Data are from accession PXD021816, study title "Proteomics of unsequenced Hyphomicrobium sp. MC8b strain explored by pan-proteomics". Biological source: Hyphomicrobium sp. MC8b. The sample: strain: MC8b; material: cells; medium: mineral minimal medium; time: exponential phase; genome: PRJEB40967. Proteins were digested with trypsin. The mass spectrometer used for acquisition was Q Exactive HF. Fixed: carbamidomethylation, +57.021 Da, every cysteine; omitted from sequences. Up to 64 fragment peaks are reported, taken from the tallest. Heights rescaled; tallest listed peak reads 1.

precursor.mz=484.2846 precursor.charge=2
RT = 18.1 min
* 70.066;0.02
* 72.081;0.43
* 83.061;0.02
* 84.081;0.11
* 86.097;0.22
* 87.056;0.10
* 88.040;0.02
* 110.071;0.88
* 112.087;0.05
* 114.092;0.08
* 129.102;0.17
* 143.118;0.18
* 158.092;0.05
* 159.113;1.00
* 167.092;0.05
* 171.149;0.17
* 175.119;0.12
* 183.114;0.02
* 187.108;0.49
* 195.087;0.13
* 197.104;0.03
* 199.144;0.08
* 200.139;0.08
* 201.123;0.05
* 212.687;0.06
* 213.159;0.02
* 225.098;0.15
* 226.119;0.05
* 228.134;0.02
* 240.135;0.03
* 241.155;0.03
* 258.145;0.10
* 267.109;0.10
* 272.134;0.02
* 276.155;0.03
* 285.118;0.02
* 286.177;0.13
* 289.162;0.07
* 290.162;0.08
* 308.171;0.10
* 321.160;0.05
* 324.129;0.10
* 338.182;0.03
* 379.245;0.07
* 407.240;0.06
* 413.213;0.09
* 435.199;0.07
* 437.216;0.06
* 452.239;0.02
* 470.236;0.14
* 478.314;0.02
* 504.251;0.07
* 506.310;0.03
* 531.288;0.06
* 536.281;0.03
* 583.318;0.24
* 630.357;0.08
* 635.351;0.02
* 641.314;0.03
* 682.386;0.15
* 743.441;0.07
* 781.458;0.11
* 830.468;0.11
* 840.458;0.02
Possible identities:
#1 SVVVLGHEK (prob. 0.99)
Chemical formula: C43H74N12O13 | Theoretical neutral mass: 966.5498 Da | Intensity explained: 71% | Observed mass: 966.555 Da
Assignments:
* 70.066;0.02 = ?
* 72.081;0.43 = immonium V
* 83.061;0.02 = ?
* 84.081;0.11 = immonium K-NH3
* 86.097;0.22 = immonium L/I
* 87.056;0.10 = ?
* 88.040;0.02 = ?
* 110.071;0.88 = immonium H
* 112.087;0.05 = ?
* 114.092;0.08 = ?
* 129.102;0.17 = y1-H2O
* 143.118;0.18 = ?
* 158.092;0.05 = ?
* 159.113;1.00 = a2
* 167.092;0.05 = internal-GH-CO
* 171.149;0.17 = internal-VV-CO
* 175.119;0.12 = ?
* 183.114;0.02 = ?
* 187.108;0.49 = b2
* 195.087;0.13 = internal-GH
* 197.104;0.03 = ?
* 199.144;0.08 = internal-VV
* 200.139;0.08 = ?
* 201.123;0.05 = ?
* 212.687;0.06 = ?
* 213.159;0.02 = internal-VL
* 225.098;0.15 = ?
* 226.119;0.05 = ?
* 228.134;0.02 = ?
* 240.135;0.03 = ?
* 241.155;0.03 = ?
* 258.145;0.10 = y2-H2O
* 267.109;0.10 = internal-HE
* 272.134;0.02 = ?
* 276.155;0.03 = y2
* 285.118;0.02 = ?
* 286.177;0.13 = b3
* 289.162;0.07 = ?
* 290.162;0.08 = ?
* 308.171;0.10 = internal-LGH
* 321.160;0.05 = ?
* 324.129;0.10 = internal-GHE
* 338.182;0.03 = ?
* 379.245;0.07 = ?
* 407.240;0.06 = internal-VLGH
* 413.213;0.09 = y3
* 435.199;0.07 = ?
* 437.216;0.06 = internal-LGHE
* 452.239;0.02 = ?
* 470.236;0.14 = y4
* 478.314;0.02 = ?
* 504.251;0.07 = ?
* 506.310;0.03 = ?
* 531.288;0.06 = ?
* 536.281;0.03 = ?
* 583.318;0.24 = y5
* 630.357;0.08 = ?
* 635.351;0.02 = ?
* 641.314;0.03 = ?
* 682.386;0.15 = y6
* 743.441;0.07 = ?
* 781.458;0.11 = y7
* 830.468;0.11 = ?
* 840.458;0.02 = ?